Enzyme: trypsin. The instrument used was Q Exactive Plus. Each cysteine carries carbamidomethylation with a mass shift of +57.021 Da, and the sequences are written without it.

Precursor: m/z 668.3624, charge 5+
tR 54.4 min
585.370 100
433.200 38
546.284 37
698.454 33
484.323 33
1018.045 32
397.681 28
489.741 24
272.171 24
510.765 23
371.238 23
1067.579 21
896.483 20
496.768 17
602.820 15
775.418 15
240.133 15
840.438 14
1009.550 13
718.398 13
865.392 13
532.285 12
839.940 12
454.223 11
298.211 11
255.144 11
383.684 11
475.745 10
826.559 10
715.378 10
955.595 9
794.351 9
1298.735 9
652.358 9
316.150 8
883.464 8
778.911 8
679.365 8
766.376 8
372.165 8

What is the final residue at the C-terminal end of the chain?
R = arginine.

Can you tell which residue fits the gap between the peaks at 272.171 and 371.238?
A difference of 99.067 is observed; it matches valine (V), residue mass 99.068.

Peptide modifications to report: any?
No reportable modification.

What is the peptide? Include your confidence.
LIAYHEVGHAIVGSVLENHDEVEKITLVPR
Est. probability: 99%
Other possibilities: none

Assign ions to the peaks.
  255.144 y2-NH3
  272.171 y2
  298.211 b3
  371.238 y3
  372.165 internal AYH
  484.323 y4
  510.765 b9^2
  546.284 b10^2
  585.370 y5
  602.820 b11^2
  652.358 b12^2
  698.454 y6
  715.378 b14-H2O^2
  718.398 y12^2
  775.418 y13^2
  839.940 y14^2
  840.438 y14^2 iso1
  883.464 b8
  896.483 y15^2
  955.595 y8
  1018.045 y18^2
  1067.579 y19^2
  1298.735 y11

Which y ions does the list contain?
y2, y3, y4, y5, y6, y8, y11, y12, y13, y14, y15, y18 and y19.

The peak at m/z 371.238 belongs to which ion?
The peak at m/z 371.238 is assigned to y3, which represents the last 3 residues (VPR), charge 1+.

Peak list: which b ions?
b3, b8, b9, b10, b11 and b12.

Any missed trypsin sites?
The sequence shows 1: after K24.